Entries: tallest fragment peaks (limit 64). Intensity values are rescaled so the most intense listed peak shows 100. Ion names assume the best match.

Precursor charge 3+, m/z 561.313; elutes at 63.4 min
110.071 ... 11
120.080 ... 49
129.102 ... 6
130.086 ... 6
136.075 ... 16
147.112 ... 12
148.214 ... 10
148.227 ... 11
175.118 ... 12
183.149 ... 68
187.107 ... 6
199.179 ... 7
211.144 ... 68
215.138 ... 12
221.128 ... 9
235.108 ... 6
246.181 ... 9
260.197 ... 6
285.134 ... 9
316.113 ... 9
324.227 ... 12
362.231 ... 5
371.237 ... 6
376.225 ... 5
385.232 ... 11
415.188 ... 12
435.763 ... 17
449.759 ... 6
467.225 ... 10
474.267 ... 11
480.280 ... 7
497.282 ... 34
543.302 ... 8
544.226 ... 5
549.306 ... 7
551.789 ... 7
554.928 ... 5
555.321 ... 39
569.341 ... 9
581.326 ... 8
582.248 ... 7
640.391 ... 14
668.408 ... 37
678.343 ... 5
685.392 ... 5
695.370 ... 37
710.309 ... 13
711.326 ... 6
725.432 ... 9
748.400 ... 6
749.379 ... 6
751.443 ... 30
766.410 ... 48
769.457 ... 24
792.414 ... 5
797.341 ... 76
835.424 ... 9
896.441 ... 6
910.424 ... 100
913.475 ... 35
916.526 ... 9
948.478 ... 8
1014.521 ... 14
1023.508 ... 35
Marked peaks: 147.11 [y1 +K], 260.20 [y2 +L], 480.28 [y4 +GY], 581.33 [y5 +T], 695.37 [y6 +N], 766.41 [y7 +A], 913.48 [y8 +F], 1014.52 [y9 +T], 555.32 [b5], 668.41 [b6 +L], 769.46 [b7 +T], 385.23 [b7(2+)], 916.53 [b8 +F], 129.10 [y1-H2O], 130.09 [y1-NH3], 678.34 [y6-NH3], 748.40 [y7-H2O], 749.38 [y7-NH3], 896.44 [y8-NH3], 751.44 [b7-H2O], 376.23 [b7-H2O(2+)], 449.76 [b8-H2O(2+)], 120.08 [immonium F], 136.08 [immonium Y]
Top candidate: IRDVALTFANTGYLK
ID confidence: secure, 99%
PTMs: none
Calculated monoisotopic mass: 1680.9199 Da
Cleavages seen: 9 of 14
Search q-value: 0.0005
Order taken from the database: I1-A5, G12-Y13

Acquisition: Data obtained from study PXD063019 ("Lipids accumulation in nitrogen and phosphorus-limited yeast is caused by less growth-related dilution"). The study's record names Yarrowia lipolytica and Rhodotorula toruloides. Protease: trypsin. Acquired with HCD fragmentation.